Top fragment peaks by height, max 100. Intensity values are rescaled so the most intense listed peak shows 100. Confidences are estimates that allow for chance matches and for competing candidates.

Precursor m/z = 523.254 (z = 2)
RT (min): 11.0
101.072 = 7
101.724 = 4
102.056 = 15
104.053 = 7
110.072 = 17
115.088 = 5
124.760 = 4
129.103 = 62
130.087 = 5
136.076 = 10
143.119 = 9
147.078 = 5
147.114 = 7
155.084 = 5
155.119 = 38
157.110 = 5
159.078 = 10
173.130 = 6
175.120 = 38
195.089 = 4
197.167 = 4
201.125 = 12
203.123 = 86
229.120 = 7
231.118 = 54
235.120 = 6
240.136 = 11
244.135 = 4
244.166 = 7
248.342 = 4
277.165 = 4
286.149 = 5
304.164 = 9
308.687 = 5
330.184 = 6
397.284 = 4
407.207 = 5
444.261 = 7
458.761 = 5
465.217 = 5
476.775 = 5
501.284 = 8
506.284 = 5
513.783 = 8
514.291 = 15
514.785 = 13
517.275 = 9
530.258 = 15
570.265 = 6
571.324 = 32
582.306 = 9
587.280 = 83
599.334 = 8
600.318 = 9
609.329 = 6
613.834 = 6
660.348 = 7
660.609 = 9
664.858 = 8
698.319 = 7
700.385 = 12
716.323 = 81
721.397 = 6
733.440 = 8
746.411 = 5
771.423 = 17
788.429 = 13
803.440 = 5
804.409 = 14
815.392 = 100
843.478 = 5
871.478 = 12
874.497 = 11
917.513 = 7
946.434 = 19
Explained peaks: 102.056 is imm E | 104.053 is imm M | 155.084 is GP internal | 157.110 is y1-H2O | 175.120 is y1 | 201.125 is VE-CO internal | 203.123 is a2 | 229.120 is VE internal | 231.118 is b2 | 286.149 is y2-H2O | 304.164 is y2 | 330.184 is b3 | 530.258 is y4 | 587.280 is y5 | 698.319 is y6-H2O | 716.323 is y6 | 815.392 is y7 | 946.434 is y8
Possible peptides:
1. VMVEGPEER (confidence 0.99)
Modified residues: none; Monoisotopic mass: 1044.4910 Da; Intensity explained: 51%; Cleavages seen: 7 of 8; Source protein: Phosphoglucosamine mutase (glmM, A0A8S0WEQ4); Residues: 419-427; Taxon: Acididesulfobacillus acetoxydans; Observed mass: 1044.493 Da

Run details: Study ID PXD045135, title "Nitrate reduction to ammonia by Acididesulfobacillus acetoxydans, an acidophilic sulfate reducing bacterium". Sample source (organism): Acididesulfobacillus acetoxydans. The sample was digested using trypsin. The fragmentation method was HCD, and the measurements were made on Orbitrap Exploris 480.